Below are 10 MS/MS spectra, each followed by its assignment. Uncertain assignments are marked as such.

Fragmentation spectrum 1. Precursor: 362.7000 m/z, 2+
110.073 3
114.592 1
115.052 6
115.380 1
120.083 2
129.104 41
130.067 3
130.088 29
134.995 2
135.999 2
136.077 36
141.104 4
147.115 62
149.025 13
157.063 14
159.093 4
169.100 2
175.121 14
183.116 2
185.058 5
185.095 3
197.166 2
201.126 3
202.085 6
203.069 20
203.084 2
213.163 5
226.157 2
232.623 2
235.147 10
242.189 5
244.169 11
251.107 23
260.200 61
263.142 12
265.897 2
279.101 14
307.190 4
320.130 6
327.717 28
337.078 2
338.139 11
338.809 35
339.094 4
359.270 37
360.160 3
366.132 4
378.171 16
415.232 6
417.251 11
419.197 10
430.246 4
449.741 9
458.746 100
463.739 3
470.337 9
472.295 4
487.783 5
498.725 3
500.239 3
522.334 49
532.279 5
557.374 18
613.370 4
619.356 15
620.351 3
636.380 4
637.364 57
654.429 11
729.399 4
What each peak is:
y1 +K 147.115
y2 +L 260.200
y3 +V 359.270
y4 +Y 522.334
y5 +N[Deamidated] 637.364
b2 +SN[Deamidated] 203.069
b3 +Y 366.132
y1-H2O 129.104
y1-NH3 130.088
y2-H2O 242.189
b2-H2O 185.058
a3 338.139
internal-VL 213.163
internal-YV-CO 235.147
internal-N[Deamidated]Y-CO 251.107
internal-YV 263.142
internal-N[Deamidated]Y 279.101
internal-N[Deamidated]YV 378.171
imm(Y) 136.077
Candidate sequences:
- SN[Deamidated]YVLK [confident]
Precursor error: +7.1 ppm
Matched intensity: 54%
Observed mass: 723.385 Da

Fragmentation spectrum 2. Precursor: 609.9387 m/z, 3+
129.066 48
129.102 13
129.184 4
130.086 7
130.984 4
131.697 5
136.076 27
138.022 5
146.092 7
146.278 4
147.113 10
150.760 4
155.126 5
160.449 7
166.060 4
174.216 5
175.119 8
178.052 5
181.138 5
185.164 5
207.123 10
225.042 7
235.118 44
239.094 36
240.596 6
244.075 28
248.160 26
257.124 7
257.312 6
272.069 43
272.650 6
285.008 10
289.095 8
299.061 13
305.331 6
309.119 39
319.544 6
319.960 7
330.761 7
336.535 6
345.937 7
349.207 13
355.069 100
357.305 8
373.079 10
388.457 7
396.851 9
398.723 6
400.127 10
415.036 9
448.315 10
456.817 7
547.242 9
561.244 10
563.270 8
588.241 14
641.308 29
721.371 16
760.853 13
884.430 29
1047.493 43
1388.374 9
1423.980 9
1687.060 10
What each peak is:
y1 +K 147.113
y2 +T 248.160
y3 +T 349.207
y7 721.371
y8 +Y 884.430
y9 +Y 1047.493
y11(2+) +PH 641.308
y1-H2O 129.102
y1-NH3 130.086
y13-NH3(2+) 760.853
b2-H2O 272.069
b3-H2O 400.127
internal-PHYY 561.244
imm(Y) 136.076
Candidate sequences:
- EC[Carbamidomethyl]QQPHYYGSEVTTK via the M+1 peak [fairly confident]
Matched intensity: 32%
Observed mass: 1826.794 Da (M+1 peak)

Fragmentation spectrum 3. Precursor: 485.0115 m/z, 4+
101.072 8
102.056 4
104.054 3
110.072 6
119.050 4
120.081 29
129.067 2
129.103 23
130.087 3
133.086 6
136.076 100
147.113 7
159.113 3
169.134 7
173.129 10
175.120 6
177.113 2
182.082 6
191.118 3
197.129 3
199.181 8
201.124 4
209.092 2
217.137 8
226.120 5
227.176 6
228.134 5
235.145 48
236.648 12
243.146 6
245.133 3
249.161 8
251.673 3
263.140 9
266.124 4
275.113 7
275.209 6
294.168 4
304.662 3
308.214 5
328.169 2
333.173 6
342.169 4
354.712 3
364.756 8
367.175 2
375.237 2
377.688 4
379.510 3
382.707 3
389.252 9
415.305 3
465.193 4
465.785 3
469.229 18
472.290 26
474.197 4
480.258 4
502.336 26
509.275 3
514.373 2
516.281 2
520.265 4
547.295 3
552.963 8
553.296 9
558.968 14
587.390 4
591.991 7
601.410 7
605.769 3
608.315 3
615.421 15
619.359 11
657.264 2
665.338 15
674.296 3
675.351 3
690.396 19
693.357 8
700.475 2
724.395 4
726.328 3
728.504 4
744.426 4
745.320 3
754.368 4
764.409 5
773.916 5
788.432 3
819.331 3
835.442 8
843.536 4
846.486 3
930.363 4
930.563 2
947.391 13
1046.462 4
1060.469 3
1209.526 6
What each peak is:
y1 +K 147.113
y2 +K 275.209
y3 +N 389.252
y4 +L 502.336
y4(2+) 251.673
y5 +L 615.421
y5(2+) 308.214
y6 +L 728.504
y6(2+) 364.756
y7 +D 843.536
y8 +S 930.563
y8(2+) 465.785
y13(2+) 773.916
y13(3+) 516.281
y14(3+) +Q 558.968
y15(3+) +V 591.991
b2 +YV 263.140
b10 1209.526
y1-H2O 129.103
y1-NH3 130.087
a2 235.145
imm(Q) 101.072
imm(E) 102.056
imm(M) 104.054
imm(Y) 136.076
Candidate sequences:
- YVQMREEASDLLLNKK [confident]
Precursor error: +4.2 ppm
Matched intensity: 43%
Observed mass: 1936.017 Da

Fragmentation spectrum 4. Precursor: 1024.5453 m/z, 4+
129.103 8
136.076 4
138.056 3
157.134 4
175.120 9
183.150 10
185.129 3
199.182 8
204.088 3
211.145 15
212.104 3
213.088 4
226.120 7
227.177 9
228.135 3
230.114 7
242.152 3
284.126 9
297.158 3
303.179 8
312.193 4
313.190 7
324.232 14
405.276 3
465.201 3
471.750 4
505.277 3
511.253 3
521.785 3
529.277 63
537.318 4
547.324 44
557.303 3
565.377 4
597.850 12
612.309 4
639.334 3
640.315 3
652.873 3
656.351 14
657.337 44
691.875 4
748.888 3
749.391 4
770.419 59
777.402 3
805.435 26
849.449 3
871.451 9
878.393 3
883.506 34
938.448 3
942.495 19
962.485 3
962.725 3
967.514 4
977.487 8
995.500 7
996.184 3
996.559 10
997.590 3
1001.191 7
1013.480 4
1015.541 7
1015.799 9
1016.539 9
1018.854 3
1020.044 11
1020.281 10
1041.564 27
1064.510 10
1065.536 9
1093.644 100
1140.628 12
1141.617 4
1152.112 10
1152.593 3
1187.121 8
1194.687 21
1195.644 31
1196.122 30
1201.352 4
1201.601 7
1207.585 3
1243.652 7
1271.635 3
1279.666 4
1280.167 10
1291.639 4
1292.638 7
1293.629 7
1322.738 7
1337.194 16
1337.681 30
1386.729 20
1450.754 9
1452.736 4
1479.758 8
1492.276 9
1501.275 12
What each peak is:
y1 +R 175.120
y2 +Q 303.179
y4 +PE 529.277
y5 +Q 657.337
y6 +I 770.419
y7 +I 883.506
y9 +PL 1093.644
y9(2+) 547.324
y10 +T 1194.687
y10(2+) 597.850
y11 +Q 1322.738
b5 557.303
b8 +SNL 871.451
b9 +A 942.495
b9(2+) 471.750
b10 +V 1041.564
b11 +V 1140.628
b13(2+) +NG 656.351
b14(2+) +A 691.875
b15(2+) +N 748.888
b16(2+) +I 805.435
b22(2+) 1152.112
b23(2+) +S 1195.644
b25(2+) +PA 1279.666
b26(2+) +D 1337.194
b27(2+) +V 1386.729
b28(2+) +Q 1450.754
b28(3+) 967.514
b29(2+) +T 1501.275
b29(3+) 1001.191
y5-H2O 639.334
y5-NH3 640.315
y11-H2O(2+) 652.873
y20-NH3(2+) 1141.617
b3-H2O 297.158
b15-NH3 1479.758
b23-NH3(2+) 1187.121
b29-H2O(2+) 1492.276
parent-NH3(4+) 1020.044
internal-LA-CO 157.134
internal-PL-CO 183.150
internal-LA 185.129
internal-LI-CO 199.182
internal-PL 211.145
internal-QT-H2O 212.104
internal-QP 226.120
internal-LI 227.177
internal-NL 228.135
internal-QT 230.114
internal-IQ 242.152
internal-PAD 284.126
internal-TPL 312.193
internal-VVN 313.190
internal-PLI 324.232
internal-PADVQ 511.253
internal-PLIIQ 565.377
b15(2+) isotope 749.391
b25(2+) isotope 1280.167
Candidate sequences:
- KGELESNLAVVNGANISVIQHESPADVQTPLIIQPEQR via the M+1 peak [leaning]
- KGELESNLAVVNGANISVIQ[Deamidated]HESPADVQTPLIIQPEQR [doubtful]
Deamidation and a 13C precursor both add about 1 Da.
Observed mass: 4094.152 Da (M+1 peak)

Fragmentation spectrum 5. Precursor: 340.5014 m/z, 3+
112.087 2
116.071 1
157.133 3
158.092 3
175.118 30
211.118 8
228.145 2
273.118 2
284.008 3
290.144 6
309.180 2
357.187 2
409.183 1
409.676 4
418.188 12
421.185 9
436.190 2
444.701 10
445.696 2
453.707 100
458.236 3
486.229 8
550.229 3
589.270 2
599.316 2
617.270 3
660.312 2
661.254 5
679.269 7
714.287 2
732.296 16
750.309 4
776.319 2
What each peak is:
y1 +R 175.118
y2 +D 290.144
y3 +M 421.185
y4 +E 550.229
y5 +E 679.269
y6(2+) +R 418.188
y7(2+) +A 453.707
b5 599.316
y1-NH3 158.092
y2-NH3 273.118
y5-H2O 661.254
y6-H2O(2+) 409.183
y6-NH3(2+) 409.676
y7-H2O(2+) 444.701
a2 157.133
internal-AR 228.145
internal-ARE 357.187
internal-AREE 486.229
imm(R-NH3) 112.087
Candidate sequences:
- LAREEMDR [confident]
Precursor error: -4.1 ppm
Matched intensity: 80%
Observed mass: 1018.482 Da

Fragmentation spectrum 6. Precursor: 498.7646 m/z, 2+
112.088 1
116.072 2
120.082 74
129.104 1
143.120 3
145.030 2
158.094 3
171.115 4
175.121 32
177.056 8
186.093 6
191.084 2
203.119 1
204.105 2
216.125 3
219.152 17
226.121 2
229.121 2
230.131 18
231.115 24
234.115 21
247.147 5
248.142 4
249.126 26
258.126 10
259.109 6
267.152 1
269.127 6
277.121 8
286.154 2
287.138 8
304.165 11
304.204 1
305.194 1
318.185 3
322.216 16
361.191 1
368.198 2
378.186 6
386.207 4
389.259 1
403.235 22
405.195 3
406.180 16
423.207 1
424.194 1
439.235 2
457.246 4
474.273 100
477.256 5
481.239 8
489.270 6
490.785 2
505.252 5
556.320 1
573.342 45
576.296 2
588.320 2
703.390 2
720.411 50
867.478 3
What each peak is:
y1 +R 175.121
y2 +E 304.165
y3 +V 403.235
y4 +A 474.273
y5 +V 573.342
y6 +F 720.411
y7 +F 867.478
b2 +Q[Deamidated]F 277.121
b3 +F 424.194
y1-NH3 158.094
y2-H2O 286.154
y2-NH3 287.138
y3-NH3 386.207
y4-NH3 457.246
y5-NH3 556.320
y6-NH3 703.390
b2-H2O 259.109
b3-H2O 406.180
b4-H2O 505.252
a2 249.126
internal-VA-CO 143.120
internal-VA 171.115
internal-FV-CO 219.152
internal-VE 229.121
internal-FV 247.147
internal-FVA 318.185
imm(R-NH3) 112.088
imm(F) 120.082
Candidate sequences:
- Q[Deamidated]FFVAVER [confident]
Precursor error: +7.0 ppm
Matched intensity: 73%
Observed mass: 995.515 Da

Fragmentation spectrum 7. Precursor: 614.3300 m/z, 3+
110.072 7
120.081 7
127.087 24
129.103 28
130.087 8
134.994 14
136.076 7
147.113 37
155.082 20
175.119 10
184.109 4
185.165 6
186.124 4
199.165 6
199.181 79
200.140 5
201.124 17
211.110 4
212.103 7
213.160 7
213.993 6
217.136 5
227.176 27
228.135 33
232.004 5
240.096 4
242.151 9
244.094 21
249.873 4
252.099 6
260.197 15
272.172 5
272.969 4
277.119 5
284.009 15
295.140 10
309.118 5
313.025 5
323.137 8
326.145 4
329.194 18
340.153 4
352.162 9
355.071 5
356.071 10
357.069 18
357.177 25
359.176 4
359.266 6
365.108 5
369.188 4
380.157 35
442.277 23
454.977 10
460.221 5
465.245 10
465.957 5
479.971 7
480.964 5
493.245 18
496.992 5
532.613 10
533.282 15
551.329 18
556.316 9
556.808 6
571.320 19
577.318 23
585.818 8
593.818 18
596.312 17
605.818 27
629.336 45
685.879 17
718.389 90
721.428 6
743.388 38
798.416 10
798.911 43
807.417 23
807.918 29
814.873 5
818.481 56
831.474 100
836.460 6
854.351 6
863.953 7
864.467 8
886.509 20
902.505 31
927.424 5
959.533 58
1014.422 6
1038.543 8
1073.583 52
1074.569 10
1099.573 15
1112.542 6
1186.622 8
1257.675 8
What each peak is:
y1 +K 147.113
y2 +L 260.197
y3 +V 359.266
y6 +FSQ 721.428
y7 +P 818.481
y11 1186.622
y11(2+) 593.818
y12 +A 1257.675
y12(2+) 629.336
y13(2+) +I 685.879
y14(2+) +D 743.388
y15(2+) +Q[Deamidated] 807.918
y16(2+) +L 864.467
b2 +IL 227.176
y1-H2O 129.103
y1-NH3 130.087
y15-H2O(2+) 798.911
a2 199.181
internal-PFSQ 460.221
imm(H) 110.072
imm(F) 120.081
Candidate sequences:
- ILQ[Deamidated]DIASGSHPFSQVLK [leaning]
- ILQDIASGSHPFSQVLK via the M+1 peak [doubtful]
Deamidation and a 13C precursor both add about 1 Da.
Observed mass: 1839.968 Da

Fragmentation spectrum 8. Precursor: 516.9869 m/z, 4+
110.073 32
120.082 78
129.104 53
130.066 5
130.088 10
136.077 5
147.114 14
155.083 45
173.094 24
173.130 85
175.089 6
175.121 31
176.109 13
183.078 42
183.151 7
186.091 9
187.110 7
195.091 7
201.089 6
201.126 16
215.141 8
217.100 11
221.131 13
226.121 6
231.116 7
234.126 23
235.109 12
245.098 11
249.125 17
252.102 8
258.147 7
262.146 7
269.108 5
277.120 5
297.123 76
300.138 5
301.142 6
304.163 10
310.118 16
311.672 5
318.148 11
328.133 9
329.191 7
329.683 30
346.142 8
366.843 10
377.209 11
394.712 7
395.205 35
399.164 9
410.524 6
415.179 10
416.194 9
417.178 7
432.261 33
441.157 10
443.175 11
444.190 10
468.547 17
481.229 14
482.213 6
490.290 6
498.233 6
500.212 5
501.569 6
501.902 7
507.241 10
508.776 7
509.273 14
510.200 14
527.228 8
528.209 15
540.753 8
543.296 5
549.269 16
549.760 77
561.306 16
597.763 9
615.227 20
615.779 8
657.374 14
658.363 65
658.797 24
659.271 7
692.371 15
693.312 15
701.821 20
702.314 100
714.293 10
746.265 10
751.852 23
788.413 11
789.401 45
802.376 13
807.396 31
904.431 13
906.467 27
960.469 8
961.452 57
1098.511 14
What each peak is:
y1 +R 175.121
y2 +E 304.163
y3 +K 432.261
y4 +Q[Deamidated] 561.306
y5 +P 658.363
y5(2+) 329.683
y6 +M 789.401
y6(2+) 395.205
y7 +D 904.431
y8 +G 961.452
y8(2+) 481.229
y9 +H 1098.511
y9(2+) 549.760
y9(3+) 366.843
y10(3+) +M 410.524
y11(2+) +S 658.797
y12(2+) +S 702.314
y12(3+) 468.547
y13(2+) +V 751.852
y13(3+) 501.569
y14(2+) +T 802.376
b2 +EA 201.089
y4-H2O 543.296
y9-H2O(2+) 540.753
y12-H2O(2+) 693.312
b2-H2O 183.078
b3-H2O 297.123
b4-H2O 444.190
a2 173.094
internal-TV-CO 173.130
internal-AN 186.091
internal-VS 187.110
internal-HG 195.091
internal-TV 201.126
internal-FT-CO 221.131
internal-FT-H2O 231.116
internal-FT 249.125
internal-Q[Deamidated]K 258.147
internal-MH 269.108
internal-HGD 310.118
internal-MHGD 441.157
internal-SSMH 443.175
imm(H) 110.073
imm(F) 120.082
y13(3+) isotope 501.902
Candidate sequences:
- EANFTVSSMHGDMPQ[Deamidated]KER [confident]
Precursor error: +7.0 ppm
Matched intensity: 64%
Observed mass: 2063.918 Da

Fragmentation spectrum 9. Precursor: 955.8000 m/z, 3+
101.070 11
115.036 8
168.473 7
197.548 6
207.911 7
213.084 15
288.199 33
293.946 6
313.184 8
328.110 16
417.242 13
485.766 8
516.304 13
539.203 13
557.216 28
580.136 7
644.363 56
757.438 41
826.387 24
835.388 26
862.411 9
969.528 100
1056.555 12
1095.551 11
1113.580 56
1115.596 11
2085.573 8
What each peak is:
y2 +LR 288.199
y3 +E 417.242
y4 +V 516.304
y6 +GA 644.363
y7 +L 757.438
y9 +PD 969.528
y10 +S 1056.555
y11 +G 1113.580
y16(2+) 835.388
b3 +ALQ 313.184
y11-H2O 1095.551
y16-H2O(2+) 826.387
y17-NH3(2+) 862.411
internal-PD 213.084
internal-PDD 328.110
internal-PDDTQ 557.216
imm(Q) 101.070
Candidate sequences:
- ALQAGQLENQAAPDDTQGSPDLGAVELR via the M+1 peak [fairly confident]
Matched intensity: 85%
Observed mass: 2864.378 Da (M+1 peak)

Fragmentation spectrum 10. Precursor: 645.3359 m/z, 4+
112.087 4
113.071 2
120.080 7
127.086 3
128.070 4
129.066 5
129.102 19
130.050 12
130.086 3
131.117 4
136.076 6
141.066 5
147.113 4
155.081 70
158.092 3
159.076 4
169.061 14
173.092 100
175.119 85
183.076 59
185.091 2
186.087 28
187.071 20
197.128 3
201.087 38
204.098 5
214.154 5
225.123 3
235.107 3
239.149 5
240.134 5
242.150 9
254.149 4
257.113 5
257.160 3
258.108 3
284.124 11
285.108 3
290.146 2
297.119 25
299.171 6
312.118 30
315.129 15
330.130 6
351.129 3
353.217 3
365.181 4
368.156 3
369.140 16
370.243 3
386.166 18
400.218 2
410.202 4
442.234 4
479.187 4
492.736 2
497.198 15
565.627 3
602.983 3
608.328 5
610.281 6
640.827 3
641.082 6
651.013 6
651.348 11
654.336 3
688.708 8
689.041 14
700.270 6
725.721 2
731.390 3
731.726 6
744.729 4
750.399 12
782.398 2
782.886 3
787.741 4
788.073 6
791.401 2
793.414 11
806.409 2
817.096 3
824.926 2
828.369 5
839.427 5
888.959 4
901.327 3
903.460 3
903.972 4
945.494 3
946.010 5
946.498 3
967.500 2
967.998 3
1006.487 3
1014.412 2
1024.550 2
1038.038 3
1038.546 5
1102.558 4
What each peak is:
y1 +R 175.119
y2 +D 290.146
y5 +YSC[Carbamidomethyl] 700.270
y6 +K 828.369
y7(2+) +R 492.736
y10(3+) +ALR 442.234
y12(2+) +QE 791.401
y13(3+) +L 565.627
y14(3+) +K 608.328
y15(3+) +Q 651.013
y16(3+) +L 688.708
y17(3+) +Q 731.390
y18(3+) +G 750.399
y19(3+) +E 793.414
y20(3+) +A 817.096
b2 +EA 201.087
b3 +E 330.130
y1-NH3 158.092
y12-H2O(2+) 782.398
y12-NH3(2+) 782.886
y13-NH3(2+) 839.427
y15-NH3(2+) 967.500
b2-H2O 183.076
b3-H2O 312.118
b4-H2O 369.140
b5-H2O 497.198
b6-H2O 610.281
b12-H2O(2+) 654.336
a2 173.092
parent-H2O(4+) 640.827
parent-NH3(4+) 641.082
internal-EG-CO 159.076
internal-EG-H2O 169.061
internal-GQ 186.087
internal-EG 187.071
internal-QL-CO 214.154
internal-QL 242.150
internal-QK 257.160
internal-QE 258.108
internal-EGQ-H2O 297.119
internal-GQL 299.171
internal-EGQ 315.129
internal-LQK 370.243
internal-AEGQ 386.166
imm(R-NH3) 112.087
imm(Y) 136.076
y15(3+) isotope 651.348
y16(3+) isotope 689.041
y17(3+) isotope 731.726
y15-NH3(2+) isotope 967.998
Candidate sequences:
- EAEGQLQKLQEALRRKYSC[Carbamidomethyl]DR [confident]
Precursor error: +2.5 ppm
Matched intensity: 70%
Observed mass: 2577.314 Da

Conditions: Species of origin: Homo sapiens. Digestion enzyme: trypsin. Fragmentation method: HCD.